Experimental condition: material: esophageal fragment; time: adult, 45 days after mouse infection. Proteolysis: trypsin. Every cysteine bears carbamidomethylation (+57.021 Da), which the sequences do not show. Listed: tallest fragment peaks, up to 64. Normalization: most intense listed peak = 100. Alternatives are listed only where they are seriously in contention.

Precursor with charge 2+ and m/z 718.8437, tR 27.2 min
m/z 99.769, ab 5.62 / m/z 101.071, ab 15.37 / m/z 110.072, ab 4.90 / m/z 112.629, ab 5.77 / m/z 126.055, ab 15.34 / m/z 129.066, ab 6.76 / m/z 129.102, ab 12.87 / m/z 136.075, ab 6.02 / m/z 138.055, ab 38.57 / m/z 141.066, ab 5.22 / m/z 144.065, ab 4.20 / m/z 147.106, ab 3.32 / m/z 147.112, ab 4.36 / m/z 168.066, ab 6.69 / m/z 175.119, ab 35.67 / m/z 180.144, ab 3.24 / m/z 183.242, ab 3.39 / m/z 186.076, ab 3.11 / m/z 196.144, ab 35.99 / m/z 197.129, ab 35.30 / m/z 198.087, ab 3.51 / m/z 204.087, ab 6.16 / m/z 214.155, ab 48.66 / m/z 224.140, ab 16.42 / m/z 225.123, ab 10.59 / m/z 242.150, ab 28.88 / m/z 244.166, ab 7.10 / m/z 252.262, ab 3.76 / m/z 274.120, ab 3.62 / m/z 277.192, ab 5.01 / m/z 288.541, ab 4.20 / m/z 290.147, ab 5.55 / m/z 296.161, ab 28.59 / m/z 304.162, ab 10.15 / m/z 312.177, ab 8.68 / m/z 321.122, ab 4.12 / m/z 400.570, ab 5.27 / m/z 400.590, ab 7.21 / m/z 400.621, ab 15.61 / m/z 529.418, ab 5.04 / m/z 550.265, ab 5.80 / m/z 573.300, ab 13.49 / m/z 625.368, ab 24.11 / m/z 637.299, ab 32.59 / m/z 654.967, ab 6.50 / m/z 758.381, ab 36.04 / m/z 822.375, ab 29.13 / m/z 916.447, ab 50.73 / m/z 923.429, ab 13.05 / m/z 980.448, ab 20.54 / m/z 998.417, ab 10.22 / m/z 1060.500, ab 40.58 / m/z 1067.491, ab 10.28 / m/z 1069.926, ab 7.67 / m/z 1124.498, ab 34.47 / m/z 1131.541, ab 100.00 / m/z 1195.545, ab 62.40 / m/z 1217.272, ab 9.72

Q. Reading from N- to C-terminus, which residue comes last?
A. Arginine [R].

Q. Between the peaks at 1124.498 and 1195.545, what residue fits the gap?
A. Gap 71.047: alanine (A), residue mass 71.037.

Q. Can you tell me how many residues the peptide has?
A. It contains 14 residues.

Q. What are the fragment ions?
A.
175.119 y1
290.147 y2
550.265 y4
637.299 y5
822.375 y7
923.429 y8
980.448 y9
1067.491 y10
1124.498 y11
1195.545 y12
242.150 b2
573.300 y5-CH4SO
758.381 y7-CH4SO
916.447 y9-CH4SO
1060.500 y11-CH4SO
1131.541 y12-CH4SO
224.140 b2-H2O
225.123 b2-NH3
296.161 b3-NH3
101.071 a1
214.155 a2
129.066 int. AG

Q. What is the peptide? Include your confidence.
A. QLAGSGTGQSLM[Oxidation]DR (99%)

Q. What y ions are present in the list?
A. y1, y2, y4, y5, y7, y8, y9, y10, y11 and y12.

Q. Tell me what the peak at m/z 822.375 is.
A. The peak at m/z 822.375 is y7: the last 7 residues (GQSLMDR), charge 1+.

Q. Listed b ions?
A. b2.